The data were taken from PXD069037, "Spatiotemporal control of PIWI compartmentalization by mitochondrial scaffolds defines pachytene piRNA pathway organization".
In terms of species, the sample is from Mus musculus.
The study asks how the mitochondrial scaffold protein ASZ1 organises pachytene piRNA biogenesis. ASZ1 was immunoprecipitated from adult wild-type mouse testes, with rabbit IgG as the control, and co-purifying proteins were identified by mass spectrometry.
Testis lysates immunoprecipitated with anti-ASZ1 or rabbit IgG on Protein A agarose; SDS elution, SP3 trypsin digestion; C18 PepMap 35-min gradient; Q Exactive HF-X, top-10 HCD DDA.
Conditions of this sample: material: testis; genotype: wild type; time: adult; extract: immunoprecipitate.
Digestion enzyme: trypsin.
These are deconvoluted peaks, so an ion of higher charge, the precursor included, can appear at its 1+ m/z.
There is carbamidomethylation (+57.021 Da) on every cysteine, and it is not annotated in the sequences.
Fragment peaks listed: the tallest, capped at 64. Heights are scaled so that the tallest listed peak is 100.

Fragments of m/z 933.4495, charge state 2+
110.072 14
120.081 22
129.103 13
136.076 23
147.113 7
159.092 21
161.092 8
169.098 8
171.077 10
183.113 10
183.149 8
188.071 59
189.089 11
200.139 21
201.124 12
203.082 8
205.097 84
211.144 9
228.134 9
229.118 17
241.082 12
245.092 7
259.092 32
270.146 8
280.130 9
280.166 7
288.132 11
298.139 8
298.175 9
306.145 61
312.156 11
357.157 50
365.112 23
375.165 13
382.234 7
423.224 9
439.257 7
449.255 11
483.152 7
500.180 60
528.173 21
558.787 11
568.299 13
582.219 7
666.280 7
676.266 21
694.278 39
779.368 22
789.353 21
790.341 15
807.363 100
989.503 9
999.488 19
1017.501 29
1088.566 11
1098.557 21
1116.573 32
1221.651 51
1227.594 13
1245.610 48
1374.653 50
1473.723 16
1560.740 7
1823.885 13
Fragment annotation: {"b7": 807.363, "y1": 205.097, "y2": 306.145, "b12": 1374.653, "b11": 1245.610, "b6": 694.278, "internal EE": 259.092, "b10": 1116.573, "b9": 1017.501, "a7": 779.368, "Imm-W": 159.092, "b6-H2O": 676.266, "b10-H2O": 1098.557, "b7-H2O": 789.353, "b9-H2O": 999.488, "internal VE": 229.118, "b13": 1473.723, "b7-NH3": 790.341, "Imm-H": 110.072, "internal PLVEE": 568.299, "y3-H2O": 375.165, "b11-H2O": 1227.594, "internal VE-CO": 201.124, "internal EE-H2O": 241.082, "internal ST": 189.089, "y2-H2O": 288.132, "a10": 1088.566, "b10^2": 558.787, "internal ST-H2O": 171.077, "a9": 989.503, "internal IP": 211.144, "internal IP-CO": 183.149, "internal ST-CO": 161.092, "b14": 1560.740, "a6": 666.280, "internal PLVE": 439.257}
Peptide candidates:
1) ENDPTHIPLVEEVSTW [near certain]
Elemental formula: C83H124N20O29; Matched intensity: 63%; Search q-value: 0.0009; Protein: Ankyrin repeat, SAM and basic leucine zipper domain-containing protein 1 (Asz1, Q8VD46); Precursor neutral mass: 1864.884 Da; Termini: one end was not made by the enzyme; Order not fixed by the main ion series: E1-H6, P8-L9